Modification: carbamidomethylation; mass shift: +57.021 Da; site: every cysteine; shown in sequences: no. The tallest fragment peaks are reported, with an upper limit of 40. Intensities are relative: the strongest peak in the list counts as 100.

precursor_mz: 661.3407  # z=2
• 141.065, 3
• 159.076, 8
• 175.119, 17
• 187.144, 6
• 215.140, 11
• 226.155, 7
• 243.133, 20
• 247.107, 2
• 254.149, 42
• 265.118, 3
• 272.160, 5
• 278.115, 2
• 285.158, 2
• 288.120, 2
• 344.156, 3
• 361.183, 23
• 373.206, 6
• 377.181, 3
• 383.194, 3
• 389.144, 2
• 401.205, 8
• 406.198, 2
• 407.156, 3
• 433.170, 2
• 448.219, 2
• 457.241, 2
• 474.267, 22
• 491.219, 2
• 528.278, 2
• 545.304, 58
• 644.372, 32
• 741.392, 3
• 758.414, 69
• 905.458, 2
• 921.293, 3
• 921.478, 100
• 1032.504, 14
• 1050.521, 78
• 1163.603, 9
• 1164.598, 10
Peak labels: 175.119 -> y1; 361.183 -> y3; 474.267 -> y4; 545.304 -> y5; 644.372 -> y6; 758.414 -> y7; 921.478 -> y8; 1050.521 -> y9; 1163.603 -> y10; 159.076 -> b2; 272.160 -> b3; 401.205 -> b4; 344.156 -> y3-NH3; 457.241 -> y4-NH3; 528.278 -> y5-NH3; 741.392 -> y7-NH3; 1032.504 -> y9-H2O; 141.065 -> b2-H2O; 254.149 -> b3-H2O; 383.194 -> b4-H2O; 373.206 -> a4; 187.144 -> int TI-CO; 215.140 -> int TI; 243.133 -> int IE; 278.115 -> int YN; 285.158 -> int NVA; 377.181 -> int YNV; 389.144 -> int EYN-H2O; 406.198 -> int IEY; 407.156 -> int EYN; 448.219 -> int YNVA; 1164.598 -> y10 13C
Leading candidate: GTIEYNVALGER
Posterior probability: 99%
PTMs: none
Calculated mass: 1320.6674 Da
Precursor error: -0.4 ppm
Explained intensity: 96%
Bonds covered: 9 of 11
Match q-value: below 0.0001
Source protein: Peptidoglycan-associated lipoprotein (pal, A0A1Z3NBG7)
Location: 106-117
Protein's organism: Bdellovibrio bacteriovorus

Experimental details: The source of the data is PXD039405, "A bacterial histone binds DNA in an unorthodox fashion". Conditions of this sample: organism: Bdellovibrio bacteriovorus; material: cells; extract: whole cell extract; method: Q Exactive, HCD, 120 min gradient. Enzyme: trypsin. Frag. method: HCD.